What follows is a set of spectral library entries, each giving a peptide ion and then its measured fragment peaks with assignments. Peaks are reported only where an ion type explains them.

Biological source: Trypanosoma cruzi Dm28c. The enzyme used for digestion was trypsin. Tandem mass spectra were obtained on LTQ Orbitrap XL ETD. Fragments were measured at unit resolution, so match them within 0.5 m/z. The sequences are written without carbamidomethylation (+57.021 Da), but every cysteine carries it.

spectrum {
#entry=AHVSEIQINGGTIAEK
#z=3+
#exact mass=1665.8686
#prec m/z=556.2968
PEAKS
347.2: 12 (y3)
383.3: 38 (b7²⁺)
395.4: 16 (y8²⁺)
440.0: 53 (b8²⁺)
451.8: 27 (y9²⁺)
497.0: 23 (b9²⁺)
515.8: 13 (y10²⁺)
524.3: 24 (b5)
604.5: 9 (b12²⁺)
618.4: 19 (y6)
619.4: 10 (y6 iso1)
637.3: 39 (b6)
638.4: 19 (b6 iso1)
675.3: 55 (y7)
676.3: 15 (y7 iso1)
760.9: 8 (b15²⁺)
765.4: 100 (b7)
766.4: 28 (b7 iso1)
789.4: 64 (y8)
790.5: 24 (y8 iso1)
878.5: 16 (b8)
902.5: 18 (y9)
}
Confidence in the match: confident, 99%